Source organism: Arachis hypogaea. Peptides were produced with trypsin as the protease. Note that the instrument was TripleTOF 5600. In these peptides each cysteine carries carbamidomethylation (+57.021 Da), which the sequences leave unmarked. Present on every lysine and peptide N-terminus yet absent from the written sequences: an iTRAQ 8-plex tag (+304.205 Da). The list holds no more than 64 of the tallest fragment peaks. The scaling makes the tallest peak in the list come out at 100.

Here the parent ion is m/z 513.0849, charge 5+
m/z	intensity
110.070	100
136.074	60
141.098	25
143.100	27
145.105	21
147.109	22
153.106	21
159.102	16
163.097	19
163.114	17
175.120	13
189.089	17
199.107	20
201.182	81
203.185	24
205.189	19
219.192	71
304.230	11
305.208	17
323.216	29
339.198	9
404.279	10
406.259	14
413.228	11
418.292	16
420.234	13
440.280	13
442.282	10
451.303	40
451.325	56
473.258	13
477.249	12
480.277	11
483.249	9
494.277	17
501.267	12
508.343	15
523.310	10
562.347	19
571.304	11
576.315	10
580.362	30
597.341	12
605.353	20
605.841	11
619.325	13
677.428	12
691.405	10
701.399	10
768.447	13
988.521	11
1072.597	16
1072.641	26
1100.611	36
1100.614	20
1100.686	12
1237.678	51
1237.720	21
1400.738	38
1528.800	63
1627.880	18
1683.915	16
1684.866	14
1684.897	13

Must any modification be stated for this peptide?
No, there is none to report.

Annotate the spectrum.
- 451.33: y1
- 580.36: y2
- 571.30: b2
- 494.28: b5^2
- 1100.61: b6
- 1237.68: b7
- 413.23: b7^3
- 1400.74: b8
- 1528.80: b9
- 1627.88: b10
- 1684.90: b11
- 562.35: y2-H2O
- 110.07: imm(H)
- 136.07: imm(Y)

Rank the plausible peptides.
- HERPYLHYQVGVTPEK 99%

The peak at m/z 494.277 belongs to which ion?
The peak at m/z 494.277 belongs to b5^2, i.e. the first 5 residues (HERPY), charge 2+.

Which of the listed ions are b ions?
b2, b5, b6, b7, b8, b9, b10 and b11.

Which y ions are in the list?
y1 and y2.

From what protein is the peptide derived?
Isopenicillin N synthase-like Fe(2+) 2OG dioxygenase domain-containing protein (Ahy_A08g040688, A0A445BZZ1), residues 73 to 88; the same sequence is also encoded elsewhere (other genes: 1).